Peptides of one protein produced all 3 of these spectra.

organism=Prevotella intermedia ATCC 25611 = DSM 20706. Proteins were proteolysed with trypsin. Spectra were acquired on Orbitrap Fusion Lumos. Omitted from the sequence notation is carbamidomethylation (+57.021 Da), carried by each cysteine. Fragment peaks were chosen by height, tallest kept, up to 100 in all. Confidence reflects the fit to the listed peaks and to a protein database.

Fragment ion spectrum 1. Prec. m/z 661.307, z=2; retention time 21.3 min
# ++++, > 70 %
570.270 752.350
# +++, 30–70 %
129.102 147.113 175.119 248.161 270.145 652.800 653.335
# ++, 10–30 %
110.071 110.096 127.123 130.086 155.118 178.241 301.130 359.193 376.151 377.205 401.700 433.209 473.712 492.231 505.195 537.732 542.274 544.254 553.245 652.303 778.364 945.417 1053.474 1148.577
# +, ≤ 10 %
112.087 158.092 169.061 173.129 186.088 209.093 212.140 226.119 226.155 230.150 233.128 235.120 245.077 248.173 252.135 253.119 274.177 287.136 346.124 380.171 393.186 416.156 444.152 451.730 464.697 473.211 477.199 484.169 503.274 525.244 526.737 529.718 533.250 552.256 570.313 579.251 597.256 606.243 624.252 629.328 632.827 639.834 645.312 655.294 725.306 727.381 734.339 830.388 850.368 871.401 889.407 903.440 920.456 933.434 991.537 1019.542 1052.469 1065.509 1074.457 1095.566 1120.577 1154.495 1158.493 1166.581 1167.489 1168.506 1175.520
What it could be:
#1 (+26.02)-KDYHPYDETK (0.90)
Explained peaks: {"y6": 752.350, "b4": 570.270, "y2": 248.161, "y1-H2O": 129.102, "y1": 147.113, "b2": 270.145, "precursor-NH3++": 652.800, "a4": 542.274, "y3-H2O": 359.193, "int(PYDE)": 505.195, "y3": 377.205, "Imm-H": 110.071, "b1": 155.118, "y1-NH3": 130.086, "a1": 127.123, "int(YH)": 301.130, "int(PYD)": 376.151, "y4": 492.231, "b3": 433.209, "b4-NH3": 553.245, "b7": 945.417, "precursor-H2O++": 652.303, "b8++": 537.732, "y6-H2O": 734.339, "y5": 655.294, "b8": 1074.457, "int(PYDET)": 606.243, "b6": 830.388, "y8": 1052.469, "b7-NH3++": 464.697, "y2-H2O": 230.150, "int(DE)": 245.077, "b9": 1175.520, "b4-H2O": 552.256, "b9-NH3": 1158.493, "b2-H2O": 252.135, "y7": 889.407, "b7++": 473.211, "int(DYH)": 416.156, "int(HP)": 235.120, "y9": 1167.489, "y7-H2O": 871.401, "int(DET)": 346.124, "b9-H2O++": 579.251, "y8++": 526.737, "b2-NH3": 253.119}

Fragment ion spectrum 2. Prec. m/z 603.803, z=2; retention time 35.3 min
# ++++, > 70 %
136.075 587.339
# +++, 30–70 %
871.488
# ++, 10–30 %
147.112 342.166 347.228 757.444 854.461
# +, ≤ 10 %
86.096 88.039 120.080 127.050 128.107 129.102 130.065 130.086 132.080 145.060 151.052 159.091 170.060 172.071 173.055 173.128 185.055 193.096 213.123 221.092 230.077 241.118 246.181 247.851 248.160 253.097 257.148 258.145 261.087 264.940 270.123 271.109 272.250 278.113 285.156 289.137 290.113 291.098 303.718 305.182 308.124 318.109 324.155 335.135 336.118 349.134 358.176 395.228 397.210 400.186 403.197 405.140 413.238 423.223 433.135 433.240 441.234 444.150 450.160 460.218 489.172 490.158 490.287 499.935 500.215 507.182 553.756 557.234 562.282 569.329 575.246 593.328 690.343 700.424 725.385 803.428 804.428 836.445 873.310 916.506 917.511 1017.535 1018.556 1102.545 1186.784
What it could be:
#1 DGYNGLPE(+14.02)TVK (0.90)
Explained peaks: {"Imm-Y": 136.075, "y5": 587.339, "y8": 871.488, "y7": 757.444, "y3": 347.228, "y8-NH3": 854.461, "int(PE(+14.02)T)": 342.166, "y1": 147.112, "int(PE(+14.02))": 241.118, "int(PE(+14.02)T-H2O)": 324.155, "y5-H2O": 569.329, "y6": 700.424, "b3": 336.118, "b2": 173.055, "y1-H2O": 129.102, "y2": 246.181, "b4-NH3": 433.135, "int(PE(+14.02)TV)": 441.234, "b5-NH3": 490.158, "Imm-L/I": 86.096, "int(YN)": 278.113, "y1-NH3": 130.086, "int(GY-CO)": 193.096, "y4": 490.287, "a2": 145.060, "b3-H2O": 318.109, "int(GYN)": 335.135, "int(NG)": 172.071, "a1": 88.039, "b5-H2O": 489.172, "a3": 308.124, "int(NGL)": 285.156, "b5": 507.182, "int(GY)": 221.092, "int(PE(+14.02)-CO)": 213.123, "b4": 450.160}

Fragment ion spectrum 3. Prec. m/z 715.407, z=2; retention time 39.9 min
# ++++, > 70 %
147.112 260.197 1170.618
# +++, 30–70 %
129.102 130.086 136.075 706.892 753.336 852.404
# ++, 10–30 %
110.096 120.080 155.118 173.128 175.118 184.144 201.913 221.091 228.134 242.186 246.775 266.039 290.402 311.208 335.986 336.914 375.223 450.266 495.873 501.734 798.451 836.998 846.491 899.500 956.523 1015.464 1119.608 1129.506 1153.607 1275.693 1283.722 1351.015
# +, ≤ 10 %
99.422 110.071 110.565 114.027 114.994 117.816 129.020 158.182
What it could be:
#1 (+26.02)-KGVLCTITGVDIK (0.90)
Explained peaks: {"b11": 1170.618, "y2": 260.197, "y1": 147.112, "y1-H2O": 129.102, "precursor-NH3++": 706.892, "y1-NH3": 130.086, "y2-H2O": 242.186, "b3": 311.208, "b7": 798.451, "y10": 1119.608, "b1": 155.118, "y3": 375.223, "b9": 956.523, "y12": 1275.693, "y8": 846.491, "b8": 899.500, "a2": 184.144}

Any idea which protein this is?
Uncharacterized protein (CUB97_08005, A0A2D3M5J7).

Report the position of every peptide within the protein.
DGYNGLPETVK (43-53), KDYHPYDETK (321-330), KGVLCTITGVDIK (491-503).

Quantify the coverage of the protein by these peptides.
Of 651 residues, they cover 34 (5%).